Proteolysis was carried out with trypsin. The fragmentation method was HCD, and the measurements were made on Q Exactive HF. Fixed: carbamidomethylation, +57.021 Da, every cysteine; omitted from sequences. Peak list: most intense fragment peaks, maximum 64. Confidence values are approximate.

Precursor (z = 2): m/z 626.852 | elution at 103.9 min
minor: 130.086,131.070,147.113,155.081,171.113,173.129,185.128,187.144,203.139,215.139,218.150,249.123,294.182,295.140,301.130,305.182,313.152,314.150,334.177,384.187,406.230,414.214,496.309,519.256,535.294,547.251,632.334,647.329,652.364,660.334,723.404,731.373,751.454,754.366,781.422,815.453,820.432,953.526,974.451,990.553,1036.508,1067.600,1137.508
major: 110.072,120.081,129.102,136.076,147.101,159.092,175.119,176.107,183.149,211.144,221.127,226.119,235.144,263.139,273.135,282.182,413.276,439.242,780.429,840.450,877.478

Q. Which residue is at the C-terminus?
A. That is lysine (K).

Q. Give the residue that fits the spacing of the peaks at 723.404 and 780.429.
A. Gap of 57.025 observed, consistent with residue mass 57.021 for glycine (G).

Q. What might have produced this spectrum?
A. {"YVLPGASAYLAK": "secure"}

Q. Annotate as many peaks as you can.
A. 129.102 (y1-H2O); 130.086 (y1-NH3); 136.076 (Y immonium); 147.113 (y1); 218.150 (y2); 226.119 (int(PGA)); 235.144 (a2); 263.139 (b2); 313.152 (int(PGAS)); 384.187 (int(PGASA)); 439.242 (y9++); 547.251 (int(PGASAY)); 652.364 (y6); 723.404 (y7); 780.429 (y8); 877.478 (y9); 990.553 (y10)